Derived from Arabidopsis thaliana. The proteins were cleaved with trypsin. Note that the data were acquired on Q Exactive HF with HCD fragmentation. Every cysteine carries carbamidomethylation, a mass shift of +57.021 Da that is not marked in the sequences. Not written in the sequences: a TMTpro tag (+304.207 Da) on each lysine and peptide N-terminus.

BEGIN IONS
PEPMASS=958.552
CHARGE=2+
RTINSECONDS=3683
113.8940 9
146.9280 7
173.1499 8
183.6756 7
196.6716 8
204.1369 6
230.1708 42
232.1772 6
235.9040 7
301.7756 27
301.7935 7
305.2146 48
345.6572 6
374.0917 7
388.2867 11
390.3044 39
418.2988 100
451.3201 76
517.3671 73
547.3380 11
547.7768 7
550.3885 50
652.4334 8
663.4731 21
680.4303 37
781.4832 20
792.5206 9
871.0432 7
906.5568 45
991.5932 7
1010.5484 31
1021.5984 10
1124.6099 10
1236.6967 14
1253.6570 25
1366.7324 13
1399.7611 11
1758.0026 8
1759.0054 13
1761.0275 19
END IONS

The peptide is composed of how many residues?
Residues: 12.

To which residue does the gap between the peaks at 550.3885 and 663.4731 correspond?
Observed difference: 113.0846. Matching residue: leucine or isoleucine (L/I). Residue mass: 113.0841.

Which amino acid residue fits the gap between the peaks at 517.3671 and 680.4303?
The residue matching the gap of 163.0632 is tyrosine (Y), residue mass 163.0633.

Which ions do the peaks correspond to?
y1+ +K (451.3201); y2+ +V (550.3885); y3+ +I (663.4731); y4+ +E (792.5206); y6+ +GG (906.5568); y7+ +D (1021.5984); y9+ +TN (1236.6967); y10+ +Y (1399.7611); b1+ +L (418.2988); b2+ +V (517.3671); b3+ +Y (680.4303); b4+ +T (781.4832); b6+ +ND (1010.5484); b8+ +GG (1124.6099); b9+ +E (1253.6570); b10+ +I (1366.7324); a1+ (390.3044); a3+ (652.4334); cleaved tag (305.2146)

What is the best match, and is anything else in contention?
LVYTNDGGEIVK
Conf.: 99%

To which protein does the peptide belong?
Ferredoxin--NADP reductase, leaf isozyme 1, chloroplastic (LFNR1, Q9FKW6), residues 164 to 175 (not unique: other genes encoding it, 4).